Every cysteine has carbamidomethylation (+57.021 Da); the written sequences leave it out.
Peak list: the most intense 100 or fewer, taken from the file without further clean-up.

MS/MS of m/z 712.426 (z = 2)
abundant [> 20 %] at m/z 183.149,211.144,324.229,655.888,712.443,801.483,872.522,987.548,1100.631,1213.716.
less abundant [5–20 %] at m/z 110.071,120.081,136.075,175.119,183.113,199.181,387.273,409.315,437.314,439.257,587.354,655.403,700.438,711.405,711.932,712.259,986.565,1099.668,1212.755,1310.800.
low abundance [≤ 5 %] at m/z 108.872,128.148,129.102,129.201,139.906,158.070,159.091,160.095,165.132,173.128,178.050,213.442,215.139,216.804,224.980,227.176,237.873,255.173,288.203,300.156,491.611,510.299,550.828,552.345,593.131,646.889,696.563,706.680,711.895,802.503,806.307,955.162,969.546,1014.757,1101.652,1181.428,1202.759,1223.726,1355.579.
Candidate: LPLLN[+0.9840]ATIAEVLR
Certainty: confident
PTMs: deamidation on N5; Calculated monoisotopic mass: 1422.8446 Da; Intensity explained: 73%; Cleavages seen: 11 of 12; From protein: Steroid 21-hydroxylase (CYP21A2, P08686); Observed mass: 1422.837 Da; Order taken from the database: A9-E10
Annotated peaks: 175.119 y1+, 183.149 a2+, 199.181 LL-CO internal, 211.144 b2+, 215.139 TI internal, 227.176 LL internal, 288.203 y2+, 300.156 LN[+0.9840]A internal, 324.229 b3+, 387.273 y3+, 409.315 a4+, 437.314 b4+, 439.257 PLLN[+0.9840] internal, 552.345 b5+, 587.354 y5+, 646.889 y12-H2O++, 655.888 y12++, 700.438 y6+, 801.483 y7+, 872.522 y8+, 969.546 y9-H2O+, 987.548 y9+, 1100.631 y10+, 1213.716 y11+

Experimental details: In terms of species, the sample is from Homo sapiens. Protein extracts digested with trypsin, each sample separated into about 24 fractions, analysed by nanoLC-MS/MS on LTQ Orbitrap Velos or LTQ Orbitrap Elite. Enzymatic digestion was performed using trypsin. Fragmentation used: HCD.